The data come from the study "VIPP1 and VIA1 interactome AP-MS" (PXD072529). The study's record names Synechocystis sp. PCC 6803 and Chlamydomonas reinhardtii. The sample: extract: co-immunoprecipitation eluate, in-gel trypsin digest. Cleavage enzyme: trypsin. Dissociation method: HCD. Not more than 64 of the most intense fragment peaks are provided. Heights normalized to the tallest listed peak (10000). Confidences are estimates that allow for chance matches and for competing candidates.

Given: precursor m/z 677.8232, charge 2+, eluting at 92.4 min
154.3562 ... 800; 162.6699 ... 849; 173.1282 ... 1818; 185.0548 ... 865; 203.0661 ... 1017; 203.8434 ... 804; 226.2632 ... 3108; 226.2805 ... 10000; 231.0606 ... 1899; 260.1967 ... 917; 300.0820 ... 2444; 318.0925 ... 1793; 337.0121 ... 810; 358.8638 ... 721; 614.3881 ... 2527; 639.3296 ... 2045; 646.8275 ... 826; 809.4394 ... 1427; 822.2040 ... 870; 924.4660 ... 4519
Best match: DDSIDGIYDTLK
Match confidence: 99%
Other candidates: none close
Modifications: none
Molecular formula: C58H91N13O24
Calculated mass: 1353.6300 Da
Bonds covered: 6 of 11
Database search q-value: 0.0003
Observed mass: 1353.632 Da
Interpreted peaks:
y2 +LK: 260.1967
y5 +YDT: 639.3296
y7 +GI: 809.4394
y8 +D: 924.4660
b2 +DD: 231.0606
b3 +S: 318.0925
b3-H2O: 300.0820
a2: 203.0661